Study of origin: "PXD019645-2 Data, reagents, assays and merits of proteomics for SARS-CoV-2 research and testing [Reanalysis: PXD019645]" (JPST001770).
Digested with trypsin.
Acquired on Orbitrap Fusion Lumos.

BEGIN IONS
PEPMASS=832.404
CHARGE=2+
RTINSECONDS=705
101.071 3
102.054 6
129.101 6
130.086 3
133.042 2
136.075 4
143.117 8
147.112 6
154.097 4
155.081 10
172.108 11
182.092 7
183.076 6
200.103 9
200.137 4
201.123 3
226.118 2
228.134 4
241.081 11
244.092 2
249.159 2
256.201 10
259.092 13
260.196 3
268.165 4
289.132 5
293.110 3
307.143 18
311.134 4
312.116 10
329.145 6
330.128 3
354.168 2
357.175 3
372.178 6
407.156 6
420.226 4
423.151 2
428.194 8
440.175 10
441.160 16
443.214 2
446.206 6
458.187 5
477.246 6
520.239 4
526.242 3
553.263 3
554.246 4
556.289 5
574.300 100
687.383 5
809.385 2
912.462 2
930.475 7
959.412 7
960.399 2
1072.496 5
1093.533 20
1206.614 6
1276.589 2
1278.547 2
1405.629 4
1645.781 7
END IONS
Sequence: QAEEIYENIPGLC[+57.0215]K, 0.99
Formula: C72H114N18O25S
Matched intensity: 85%
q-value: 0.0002
Measured neutral mass: 1662.793 Da
Residues whose order the peaks leave open: Q1-A2, E7-N8
Marked peaks: 101.071 is a1, 102.054 is immonium E, 129.101 is y1-H2O, 130.086 is y1-NH3, 133.042 is immonium C(cam), 136.075 is immonium Y, 147.112 is y1, 155.081 is internal PG, 172.108 is a2, 182.092 is b2-H2O, 183.076 is b2-NH3, 200.103 is b2, 200.137 is internal NI-CO, 228.134 is internal NI, 241.081 is internal EE-H2O, 244.092 is internal EN, 259.092 is internal EE, 268.165 is internal IPG, 289.132 is y2-H2O, 293.110 is internal YE, 307.143 is y2, 311.134 is b3-H2O, 312.116 is b3-NH3, 329.145 is b3, 330.128 is internal AEE, 357.175 is internal ENI, 372.178 is internal EEI, 407.156 is internal YEN, 420.226 is y3, 428.194 is internal PGLC[+57.0215], 440.175 is b4-H2O, 441.160 is b4-NH3, 443.214 is internal AEEI, 458.187 is b4, 477.246 is y4, 520.239 is internal IYEN, 553.263 is b5-H2O, 554.246 is b5-NH3, 574.300 is y5, 687.383 is y6, 912.462 is y8-H2O, 930.475 is y8, 959.412 is b8-H2O, 960.399 is b8-NH3, 1072.496 is b9-H2O, 1093.533 is y9, 1206.614 is y10